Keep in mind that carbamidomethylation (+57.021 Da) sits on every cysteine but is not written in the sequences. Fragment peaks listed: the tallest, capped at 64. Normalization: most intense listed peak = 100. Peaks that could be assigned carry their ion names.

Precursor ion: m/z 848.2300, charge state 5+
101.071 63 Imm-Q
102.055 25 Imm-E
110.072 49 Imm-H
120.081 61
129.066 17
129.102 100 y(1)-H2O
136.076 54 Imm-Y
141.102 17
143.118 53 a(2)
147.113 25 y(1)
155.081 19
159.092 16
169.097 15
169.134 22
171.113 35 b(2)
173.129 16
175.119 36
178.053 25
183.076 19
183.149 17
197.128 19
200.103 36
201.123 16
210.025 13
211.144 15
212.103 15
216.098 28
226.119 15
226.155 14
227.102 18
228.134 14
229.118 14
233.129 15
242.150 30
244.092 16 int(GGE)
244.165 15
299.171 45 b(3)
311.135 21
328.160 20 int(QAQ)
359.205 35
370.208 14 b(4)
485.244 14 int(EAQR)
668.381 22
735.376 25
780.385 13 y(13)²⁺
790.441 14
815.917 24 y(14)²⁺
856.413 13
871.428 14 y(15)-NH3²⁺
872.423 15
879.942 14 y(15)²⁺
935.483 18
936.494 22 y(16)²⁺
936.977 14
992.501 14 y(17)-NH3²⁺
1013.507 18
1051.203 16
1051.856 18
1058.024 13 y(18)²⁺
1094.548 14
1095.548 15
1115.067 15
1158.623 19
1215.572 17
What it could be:
1. AVQAQGGESQQEAQRLQAQLNELQAQLSQKEQAAEHYK at M+1 (prob. 0.55)
Precursor neutral mass: 4236.114 Da (M+1 peak)

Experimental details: Species: Homo sapiens. The sample: material: peripheral blood mononuclear cells; treatment: inflammatory stimulation plus dexamethasone; extract: nuclear proteins; method: Q Exactive LC-MS/MS. The digestion used trypsin. Precursor fragmentation: HCD.